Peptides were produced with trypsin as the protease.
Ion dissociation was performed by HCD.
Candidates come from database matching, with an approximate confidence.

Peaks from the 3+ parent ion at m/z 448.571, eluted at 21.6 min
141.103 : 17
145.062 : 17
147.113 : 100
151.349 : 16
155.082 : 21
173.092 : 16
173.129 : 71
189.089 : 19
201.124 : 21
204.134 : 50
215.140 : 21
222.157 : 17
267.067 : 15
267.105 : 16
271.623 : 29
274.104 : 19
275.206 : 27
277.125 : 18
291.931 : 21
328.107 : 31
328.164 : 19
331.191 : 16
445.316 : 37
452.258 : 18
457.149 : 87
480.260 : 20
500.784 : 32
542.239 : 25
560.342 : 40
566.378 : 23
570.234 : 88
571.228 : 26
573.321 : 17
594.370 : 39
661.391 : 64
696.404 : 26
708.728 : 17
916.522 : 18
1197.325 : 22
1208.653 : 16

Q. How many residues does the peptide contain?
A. 12 amino acid residues.

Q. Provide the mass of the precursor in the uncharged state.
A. Neutral mass: 1342.691 Da; formula: (m/z − 1.00728) × 3.

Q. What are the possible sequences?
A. SCHELITDGLKK - 0.99

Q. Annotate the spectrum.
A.
  147.113 y1
  215.140 internal IT
  274.104 internal TDG
  275.206 y2
  328.107 b3
  331.191 y6^2
  445.316 y4
  457.149 b4
  542.239 a5
  560.342 y5
  570.234 b5
  661.391 y6

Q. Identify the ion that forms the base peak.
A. Peak m/z 147.113 -> y1: the last residue (K), charge 1+.

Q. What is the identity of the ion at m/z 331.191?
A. Peak at m/z 331.191, assigned y6^2: the last 6 residues (TDGLKK), charge 2+.

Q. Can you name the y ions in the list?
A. y1, y2, y4, y5 and y6.